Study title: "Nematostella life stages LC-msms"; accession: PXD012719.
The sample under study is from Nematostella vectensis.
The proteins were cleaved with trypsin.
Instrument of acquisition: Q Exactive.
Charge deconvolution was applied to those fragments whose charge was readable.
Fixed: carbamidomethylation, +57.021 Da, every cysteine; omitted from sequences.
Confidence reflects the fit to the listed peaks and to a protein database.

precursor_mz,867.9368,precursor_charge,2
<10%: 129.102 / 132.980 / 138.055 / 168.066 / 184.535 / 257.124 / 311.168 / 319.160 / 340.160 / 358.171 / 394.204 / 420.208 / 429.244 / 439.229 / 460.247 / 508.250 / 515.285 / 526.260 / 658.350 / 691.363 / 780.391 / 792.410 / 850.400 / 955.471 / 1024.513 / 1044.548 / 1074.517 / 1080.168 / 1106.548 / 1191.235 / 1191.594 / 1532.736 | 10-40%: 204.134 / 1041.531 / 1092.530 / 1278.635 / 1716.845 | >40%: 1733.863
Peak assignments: y2 at 204.134 | y3 at 319.160 | y4 at 420.208 | y7 at 691.363 | y8 at 792.410 | y9 at 955.471 | y10 at 1092.530 | y11 at 1191.594 | y12 at 1278.635 | b3 at 257.124 | b4 at 358.171 | b8 at 780.391 | y1-H2O at 129.102 | y5-H2O at 515.285 | y10-H2O at 1074.517 | b4-H2O at 340.160 | b5-H2O at 439.229 | b6-H2O at 526.260
Matches:
1. AGQTVSVHYTGTLTDGK (firm)
PTMs: none | Chemical formula: C74H119N21O27 | Mass error: +0.4 ppm | Matched intensity: 44% | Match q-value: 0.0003 | Residues the ladder does not order: A1-Q3, G11-L13, G16-K17